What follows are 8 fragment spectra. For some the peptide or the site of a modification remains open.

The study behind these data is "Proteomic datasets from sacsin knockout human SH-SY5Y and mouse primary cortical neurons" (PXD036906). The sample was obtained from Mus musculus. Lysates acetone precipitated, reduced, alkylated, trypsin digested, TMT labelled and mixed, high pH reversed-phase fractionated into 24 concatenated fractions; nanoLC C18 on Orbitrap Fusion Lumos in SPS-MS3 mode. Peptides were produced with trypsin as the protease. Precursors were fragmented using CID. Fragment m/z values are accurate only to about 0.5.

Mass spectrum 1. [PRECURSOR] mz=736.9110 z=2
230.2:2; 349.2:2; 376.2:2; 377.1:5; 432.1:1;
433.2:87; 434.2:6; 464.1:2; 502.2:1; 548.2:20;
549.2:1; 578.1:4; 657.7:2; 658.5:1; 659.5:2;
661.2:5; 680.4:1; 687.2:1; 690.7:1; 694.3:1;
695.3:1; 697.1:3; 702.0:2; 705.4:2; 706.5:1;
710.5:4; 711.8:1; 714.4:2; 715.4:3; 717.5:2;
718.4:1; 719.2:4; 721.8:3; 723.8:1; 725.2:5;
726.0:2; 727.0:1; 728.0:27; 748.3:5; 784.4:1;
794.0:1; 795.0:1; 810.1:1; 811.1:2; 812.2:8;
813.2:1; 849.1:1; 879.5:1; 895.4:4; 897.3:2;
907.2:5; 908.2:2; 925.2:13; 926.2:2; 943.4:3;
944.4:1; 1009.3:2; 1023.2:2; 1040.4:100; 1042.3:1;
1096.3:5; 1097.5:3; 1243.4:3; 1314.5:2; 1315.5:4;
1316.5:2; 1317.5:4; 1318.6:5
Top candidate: [TMT6plex]-FSNFSIN[Deamidated]GK[TMT6plex] (prob. 99%)
Molecular formula: C62[13C]8H107N13[15N]2O19
Backbone bonds with an ion: 8 of 8
Stretches of unproven order: none
Peak labels: 376.2 (y1 +K[TMT6plex]); 433.2 (y2 +G); 548.2 (y3 +N[Deamidated]); 661.2 (y4 +I); 748.3 (y5 +S); 895.4 (y6 +F); 1009.3 (y7 +N); 1096.3 (y8 +S); 377.1 (b1 +[TMT6plex]-F); 464.1 (b2 +S); 578.1 (b3 +N); 725.2 (b4 +F); 812.2 (b5 +S); 925.2 (b6 +I); 1040.4 (b7 +N[Deamidated]); 728.0 (p-H2O^2); 434.2 (y2 iso1); 549.2 (y3 iso1); 726.0 (b4 iso1); 813.2 (b5 iso1); 926.2 (b6 iso1)

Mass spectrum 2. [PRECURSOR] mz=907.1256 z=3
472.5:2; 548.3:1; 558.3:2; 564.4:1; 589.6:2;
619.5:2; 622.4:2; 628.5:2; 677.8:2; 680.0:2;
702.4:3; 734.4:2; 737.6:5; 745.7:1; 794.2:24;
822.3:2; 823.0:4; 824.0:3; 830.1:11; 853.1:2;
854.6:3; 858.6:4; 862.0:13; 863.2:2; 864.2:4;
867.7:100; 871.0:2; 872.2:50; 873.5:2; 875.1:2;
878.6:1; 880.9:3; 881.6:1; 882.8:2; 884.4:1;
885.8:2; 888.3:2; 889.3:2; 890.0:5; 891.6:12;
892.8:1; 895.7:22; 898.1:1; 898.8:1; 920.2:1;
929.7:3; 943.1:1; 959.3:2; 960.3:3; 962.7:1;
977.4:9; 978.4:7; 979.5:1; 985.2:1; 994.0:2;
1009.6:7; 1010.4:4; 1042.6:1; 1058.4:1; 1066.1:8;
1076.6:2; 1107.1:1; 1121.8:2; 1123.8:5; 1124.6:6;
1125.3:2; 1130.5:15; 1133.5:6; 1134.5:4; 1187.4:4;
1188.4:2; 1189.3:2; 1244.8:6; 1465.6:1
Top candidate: [TMT6plex]-LEGGK[TMT6plex]GDQDDLGVN[Deamidated]C[Carbamidomethyl]LQNNLT (prob. 98%)
Molecular formula: C107[13C]8H189N29[15N]2O42S
Backbone bonds with an ion: 14 of 20
Stretches of unproven order: G3-Q8, N19-L20
Peak labels: 702.4 (y6); 977.4 (y8 +N[Deamidated]C[Carbamidomethyl]); 1133.5 (y10 +GV); 1124.6 (y19^2); 1189.3 (y20^2 +E); 622.4 (b8^2); 680.0 (b9^2 +D); 737.6 (b10^2 +D); 794.2 (b11^2 +L); 822.3 (b12^2 +G); 872.2 (b13^2 +V); 929.7 (b14^2 +N[Deamidated]); 1009.6 (b15^2 +C[Carbamidomethyl]); 1066.1 (b16^2 +L); 1130.5 (b17^2 +Q); 1187.4 (b18^2 +N); 867.7 (b20^3 +NL); 960.3 (y8-NH3); 1134.5 (y10 iso1)

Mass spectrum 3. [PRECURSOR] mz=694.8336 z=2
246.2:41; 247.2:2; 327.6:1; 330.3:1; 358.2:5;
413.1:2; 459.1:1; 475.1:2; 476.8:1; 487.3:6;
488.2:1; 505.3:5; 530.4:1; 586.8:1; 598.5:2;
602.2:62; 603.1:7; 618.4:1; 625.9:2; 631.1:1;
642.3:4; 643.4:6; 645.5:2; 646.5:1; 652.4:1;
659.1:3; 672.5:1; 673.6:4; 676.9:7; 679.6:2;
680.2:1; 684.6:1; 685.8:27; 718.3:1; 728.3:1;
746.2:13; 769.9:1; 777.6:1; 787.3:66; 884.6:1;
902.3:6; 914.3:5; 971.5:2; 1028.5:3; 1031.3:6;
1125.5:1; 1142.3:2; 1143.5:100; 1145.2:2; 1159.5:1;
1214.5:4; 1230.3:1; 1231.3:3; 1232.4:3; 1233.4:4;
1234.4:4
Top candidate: [TMT6plex]-QEN[Deamidated]GSPAGGDAR (prob. 99%)
Molecular formula: C52[13C]4H90N17[15N]O23
Backbone bonds with an ion: 10 of 11
Stretches of unproven order: P6-A7
Peak labels: 246.2 (y2 +AR); 643.4 (y7); 787.3 (y9 +GS); 902.3 (y10 +N[Deamidated]); 1031.3 (y11 +E); 358.2 (b1 +[TMT6plex]-Q); 487.3 (b2 +E); 602.2 (b3 +N[Deamidated]); 659.1 (b4 +G); 746.2 (b5 +S); 914.3 (b7 +PA); 971.5 (b8 +G); 1028.5 (b9 +G); 1143.5 (b10 +D); 1214.5 (b11 +A); 642.3 (b4-NH3); 685.8 (p-H2O^2); 488.2 (b2 iso1); 603.1 (b3 iso1)

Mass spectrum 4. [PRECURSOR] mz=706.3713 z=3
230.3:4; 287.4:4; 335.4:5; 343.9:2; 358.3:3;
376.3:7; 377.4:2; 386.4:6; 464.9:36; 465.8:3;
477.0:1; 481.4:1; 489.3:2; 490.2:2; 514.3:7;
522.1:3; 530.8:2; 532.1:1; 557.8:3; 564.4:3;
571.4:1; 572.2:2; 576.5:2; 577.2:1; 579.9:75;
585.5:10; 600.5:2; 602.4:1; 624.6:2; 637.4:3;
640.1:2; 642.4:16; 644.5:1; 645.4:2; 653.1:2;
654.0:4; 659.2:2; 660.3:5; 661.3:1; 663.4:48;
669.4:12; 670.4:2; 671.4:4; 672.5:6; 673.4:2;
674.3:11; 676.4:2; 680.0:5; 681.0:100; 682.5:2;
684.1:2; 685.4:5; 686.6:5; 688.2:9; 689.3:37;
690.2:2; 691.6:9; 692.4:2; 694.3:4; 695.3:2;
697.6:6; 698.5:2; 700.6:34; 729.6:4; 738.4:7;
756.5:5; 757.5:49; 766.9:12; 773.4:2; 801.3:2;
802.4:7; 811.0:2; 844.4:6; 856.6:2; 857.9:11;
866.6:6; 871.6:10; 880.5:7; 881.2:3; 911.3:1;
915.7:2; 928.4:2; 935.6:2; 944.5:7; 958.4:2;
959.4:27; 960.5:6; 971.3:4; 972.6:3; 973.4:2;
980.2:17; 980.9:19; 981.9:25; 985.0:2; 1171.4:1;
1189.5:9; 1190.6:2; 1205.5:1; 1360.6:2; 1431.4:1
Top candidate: [TMT6plex]-GVQAGN[Deamidated]SDTEGGQPGRK[TMT6plex] (prob. 99%)
Molecular formula: C81[13C]8H147N25[15N]2O32
Backbone bonds with an ion: 13 of 16
Stretches of unproven order: G12-Q13, P14-R16
Peak labels: 376.3 (y1 +K[TMT6plex]); 343.9 (y4^2 +PGR); 871.6 (y6 +GQ); 464.9 (y7^2 +G); 579.9 (y9^2 +TE); 637.4 (y10^2 +D); 681.0 (y11^2 +S); 738.4 (y12^2 +N[Deamidated]); 766.9 (y13^2 +G); 802.4 (y14^2 +A); 866.6 (y15^2 +Q); 287.4 (b1 +[TMT6plex]-G); 386.4 (b2 +V); 514.3 (b3 +Q); 585.5 (b4 +A); 642.4 (b5 +G); 757.5 (b6 +N[Deamidated]); 844.4 (b7 +S); 959.4 (b8 +D); 530.8 (b9^2 +T); 1189.5 (b10 +E); 669.4 (y4-NH3); 857.9 (y15-NH3^2 or y15-H2O^2); 700.6 (p-H2O^3); 377.4 (y1 iso1); 670.4 (y4-NH3 iso1); 960.5 (b8 iso1); 1190.6 (b10 iso1)

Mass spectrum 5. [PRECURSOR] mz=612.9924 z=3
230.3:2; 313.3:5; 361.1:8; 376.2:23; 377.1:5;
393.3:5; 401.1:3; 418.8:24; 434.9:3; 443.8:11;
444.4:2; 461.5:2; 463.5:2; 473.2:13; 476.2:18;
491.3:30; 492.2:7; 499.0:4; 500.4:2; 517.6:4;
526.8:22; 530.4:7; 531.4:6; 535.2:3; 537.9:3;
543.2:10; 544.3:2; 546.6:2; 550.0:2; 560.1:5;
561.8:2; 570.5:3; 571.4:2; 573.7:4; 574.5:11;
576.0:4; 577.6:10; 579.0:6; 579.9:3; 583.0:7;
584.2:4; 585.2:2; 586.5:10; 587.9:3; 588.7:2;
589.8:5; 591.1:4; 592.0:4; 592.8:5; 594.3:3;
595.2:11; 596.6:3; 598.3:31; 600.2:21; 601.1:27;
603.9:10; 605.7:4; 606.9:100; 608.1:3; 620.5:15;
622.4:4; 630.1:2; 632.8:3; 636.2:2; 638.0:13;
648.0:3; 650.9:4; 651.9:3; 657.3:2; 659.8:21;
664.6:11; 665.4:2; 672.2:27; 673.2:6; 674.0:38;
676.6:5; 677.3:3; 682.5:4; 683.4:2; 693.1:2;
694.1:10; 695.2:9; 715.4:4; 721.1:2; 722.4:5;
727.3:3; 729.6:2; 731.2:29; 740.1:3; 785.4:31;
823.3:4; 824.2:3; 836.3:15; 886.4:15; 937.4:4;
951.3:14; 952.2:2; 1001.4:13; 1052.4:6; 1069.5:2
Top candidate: [TMT6plex]-DVVELTDDT[Dehydrated]FDK[TMT6plex] (prob. 40%) / [TMT6plex]-DVVELTDD[Dehydrated]TFDK[TMT6plex] (prob. 35%) / [TMT6plex]-DVVELTD[Dehydrated]DTFDK[TMT6plex] (prob. 10%)
The site of the modification is ambiguous.
Peak labels (top candidate): 376.2 (y1 +K[TMT6plex]); 491.3 (y2 +D); 638.0 (y3 +F); 836.3 (y5 +DT[Dehydrated]); 418.8 (y5^2); 951.3 (y6 +D); 476.2 (y6^2); 1052.4 (y7 +T); 526.8 (y7^2); 543.2 (b3 +[TMT6plex]-DVV); 672.2 (b4 +E); 785.4 (b5 +L); 886.4 (b6 +T); 443.8 (b6^2); 1001.4 (b7 +D); 600.2 (b9^2 +DT[Dehydrated]); 674.0 (b10^2 +F); 731.2 (b11^2 +D); 473.2 (y2-H2O); 664.6 (b10-H2O^2); 606.9 (p-H2O^3); 377.1 (y1 iso1); 492.2 (y2 iso1); 544.3 (b3 iso1); 673.2 (b4 iso1); 952.2 (y6 iso1)

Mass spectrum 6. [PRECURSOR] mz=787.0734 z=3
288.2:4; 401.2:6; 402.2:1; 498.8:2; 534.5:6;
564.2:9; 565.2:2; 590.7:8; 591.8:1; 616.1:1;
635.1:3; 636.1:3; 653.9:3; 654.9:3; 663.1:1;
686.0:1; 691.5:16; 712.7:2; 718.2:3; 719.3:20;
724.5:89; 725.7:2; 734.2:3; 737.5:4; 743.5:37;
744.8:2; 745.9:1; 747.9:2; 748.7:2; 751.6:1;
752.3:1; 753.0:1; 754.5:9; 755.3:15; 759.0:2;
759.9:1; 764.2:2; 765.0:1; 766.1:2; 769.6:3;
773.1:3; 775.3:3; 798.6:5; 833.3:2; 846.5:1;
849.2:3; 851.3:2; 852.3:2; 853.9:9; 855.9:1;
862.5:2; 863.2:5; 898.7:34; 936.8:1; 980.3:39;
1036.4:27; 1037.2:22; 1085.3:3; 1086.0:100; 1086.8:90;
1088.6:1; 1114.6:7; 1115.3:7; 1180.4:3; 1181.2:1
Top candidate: [TMT6plex]-FQSSAVM[Oxidation]ALQEASEAYLVGL (prob. 90%)
Molecular formula: C102[13C]4H168N23[15N]O34S
Backbone bonds with an ion: 11 of 19
Stretches of unproven order: F1-V6, M7-L9, Q10-E11
Peak labels: 288.2 (y3 +VGL); 401.2 (y4 +L); 564.2 (y5 +Y); 635.1 (y6 +A); 849.2 (b6); 1180.4 (b9 +M[Oxidation]AL); 590.7 (b9^2); 719.3 (b11^2 +QE); 755.3 (b12^2 +A); 798.6 (b13^2 +S); 898.7 (b15^2 +EA); 980.3 (b16^2 +Y); 1036.4 (b17^2 +L); 1086.0 (b18^2 +V); 1114.6 (b19^2 +G); 853.9 (b14-H2O^2); 402.2 (y4 iso1); 565.2 (y5 iso1); 1181.2 (b9 iso1)

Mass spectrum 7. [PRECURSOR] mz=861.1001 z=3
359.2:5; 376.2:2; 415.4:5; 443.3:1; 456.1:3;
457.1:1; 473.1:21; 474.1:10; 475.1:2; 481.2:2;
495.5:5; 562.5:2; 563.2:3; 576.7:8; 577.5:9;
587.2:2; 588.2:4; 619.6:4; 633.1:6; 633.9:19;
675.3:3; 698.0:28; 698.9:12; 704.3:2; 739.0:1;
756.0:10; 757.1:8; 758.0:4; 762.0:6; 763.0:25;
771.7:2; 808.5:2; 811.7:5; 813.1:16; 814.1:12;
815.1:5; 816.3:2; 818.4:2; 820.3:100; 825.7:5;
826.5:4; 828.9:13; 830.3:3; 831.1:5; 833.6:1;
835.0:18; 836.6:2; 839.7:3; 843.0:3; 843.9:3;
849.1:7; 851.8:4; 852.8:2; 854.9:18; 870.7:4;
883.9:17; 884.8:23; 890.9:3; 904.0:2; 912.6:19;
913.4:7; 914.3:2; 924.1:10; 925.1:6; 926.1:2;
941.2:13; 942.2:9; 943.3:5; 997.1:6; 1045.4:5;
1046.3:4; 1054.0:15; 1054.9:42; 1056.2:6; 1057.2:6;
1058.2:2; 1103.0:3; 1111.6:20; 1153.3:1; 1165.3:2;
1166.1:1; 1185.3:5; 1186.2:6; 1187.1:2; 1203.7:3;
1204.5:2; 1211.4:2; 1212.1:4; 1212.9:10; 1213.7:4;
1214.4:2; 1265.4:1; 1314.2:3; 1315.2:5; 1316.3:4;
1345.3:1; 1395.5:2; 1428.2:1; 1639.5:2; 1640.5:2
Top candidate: [TMT6plex]-K[TMT6plex]IEC[Carbamidomethyl]YLEEDQGPADNPSR at M+2 (prob. 98%)
Molecular formula: C104[13C]8H177N27[15N]2O38S
Backbone bonds with an ion: 10 of 17
Stretches of unproven order: K1-Y5, P12-A13, P16-R18
Peak labels: 359.2 (y3 +PSR); 473.1 (y4 +N); 588.2 (y5 +D); 756.0 (y7 +PA); 813.1 (y8 +G); 941.2 (y9 +Q); 1056.2 (y10 +D); 1185.3 (y11 +E); 1314.2 (y12 +E); 576.7 (b5^2); 698.0 (b7^2 +LE); 820.3 (b9^2 +ED); 883.9 (b10^2 +Q); 912.6 (b11^2 +G); 1054.0 (b14^2 +PAD); 456.1 (y4-NH3); 924.1 (y9-NH3); 925.1 (y9-NH3 iso1); 942.2 (y9 iso1)

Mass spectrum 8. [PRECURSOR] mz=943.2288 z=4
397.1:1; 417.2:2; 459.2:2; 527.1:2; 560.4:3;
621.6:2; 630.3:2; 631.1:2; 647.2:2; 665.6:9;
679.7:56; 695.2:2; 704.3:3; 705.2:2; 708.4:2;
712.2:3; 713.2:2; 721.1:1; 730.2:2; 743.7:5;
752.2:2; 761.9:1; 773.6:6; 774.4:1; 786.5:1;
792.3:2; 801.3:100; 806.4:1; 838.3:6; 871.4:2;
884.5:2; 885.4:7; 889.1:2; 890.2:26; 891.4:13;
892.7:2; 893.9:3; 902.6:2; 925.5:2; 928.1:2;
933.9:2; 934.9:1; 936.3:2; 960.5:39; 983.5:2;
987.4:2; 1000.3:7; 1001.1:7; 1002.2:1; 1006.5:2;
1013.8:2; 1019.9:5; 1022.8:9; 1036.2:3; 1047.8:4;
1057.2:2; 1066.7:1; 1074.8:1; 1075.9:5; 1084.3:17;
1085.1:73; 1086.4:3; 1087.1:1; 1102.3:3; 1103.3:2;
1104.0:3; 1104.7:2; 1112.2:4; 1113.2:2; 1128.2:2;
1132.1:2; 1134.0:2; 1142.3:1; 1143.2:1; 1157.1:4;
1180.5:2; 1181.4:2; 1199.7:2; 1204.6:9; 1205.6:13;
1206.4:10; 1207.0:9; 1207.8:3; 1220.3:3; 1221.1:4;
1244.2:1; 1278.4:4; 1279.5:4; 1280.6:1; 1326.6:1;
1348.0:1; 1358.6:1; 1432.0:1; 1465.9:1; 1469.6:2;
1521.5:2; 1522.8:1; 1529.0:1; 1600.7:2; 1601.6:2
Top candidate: [TMT6plex]-ASAPRPPPAPADGADPAPVEESEARPDGEGSPSK[TMT6plex] at M+2 (prob. 99%)
Molecular formula: C155[13C]8H257N43[15N]2O57
Backbone bonds with an ion: 11 of 33
Stretches of unproven order: A1-D12, G13-A14, A17-V19, S22-E23, A24-D27, G28-E29, G30-S31, P32-K34
Peak labels: 560.4 (y3 +PSK[TMT6plex]); 704.3 (y5 +GS); 890.2 (y7 +GE); 665.6 (y11^2); 773.6 (y13^2 +SE); 902.6 (y15^2 +EE); 1036.2 (y18^2 +APV); 1206.4 (y22^2); 679.7 (b12^2); 743.7 (b14^2 +GA); 1600.7 (b15 +D); 801.3 (b15^2); 1047.8 (b20^2); 1112.2 (b21^2 +E); 1220.3 (b23^2 +SE); 960.5 (b27^3); 705.2 (y5 iso1); 891.4 (y7 iso1); 1601.6 (b15 iso1)